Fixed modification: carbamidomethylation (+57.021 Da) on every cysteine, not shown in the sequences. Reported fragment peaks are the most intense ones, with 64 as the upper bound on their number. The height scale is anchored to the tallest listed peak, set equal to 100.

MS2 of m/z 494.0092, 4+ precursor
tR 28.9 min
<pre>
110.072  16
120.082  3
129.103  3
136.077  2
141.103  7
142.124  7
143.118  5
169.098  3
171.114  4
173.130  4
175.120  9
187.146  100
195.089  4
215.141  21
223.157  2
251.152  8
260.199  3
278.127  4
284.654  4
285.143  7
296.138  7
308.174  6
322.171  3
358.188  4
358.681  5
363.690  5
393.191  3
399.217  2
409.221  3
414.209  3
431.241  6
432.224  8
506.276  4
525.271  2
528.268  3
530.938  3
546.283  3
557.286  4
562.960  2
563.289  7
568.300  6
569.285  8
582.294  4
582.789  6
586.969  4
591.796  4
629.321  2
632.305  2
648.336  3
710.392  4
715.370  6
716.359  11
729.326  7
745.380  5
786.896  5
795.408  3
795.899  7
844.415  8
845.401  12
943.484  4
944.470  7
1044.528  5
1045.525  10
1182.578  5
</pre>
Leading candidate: TIAPTGHLHTVEFHQQ(deam)R
How sure: 55%
Alternatives: TIAPTGHLHTVEFHQ(deam)QR (45%)
Same sequence; the site is what is uncertain.
Species: Homo sapiens
Peak assignments under the best match:
110.072,imm. H
120.082,imm. F
141.103,internal-AP-CO
169.098,internal-AP
175.120,y1
187.146,a2
195.089,internal-GH
215.141,b2
223.157,internal-HL-CO
251.152,internal-HL
278.127,internal-TGH-H2O
285.143,y4^2
296.138,internal-TGH
308.174,internal-GHL
358.681,y5^2
393.191,internal-PTGH
409.221,internal-TGHL
432.224,y3
506.276,b10-H2O^2
530.938,y13^3
557.286,b15^3
563.289,y14^3
569.285,y4
582.789,y9-H2O^2
586.969,y15^3
591.796,y9^2
648.336,y10^2
716.359,y5
745.380,y12^2
786.896,y13-H2O^2
795.899,y13^2
844.415,y14^2
845.401,y6
944.470,y7
1045.525,y8
1182.578,y9

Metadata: Taxonomy: Homo sapiens. Protein cleavage by trypsin. Fragmentation: HCD.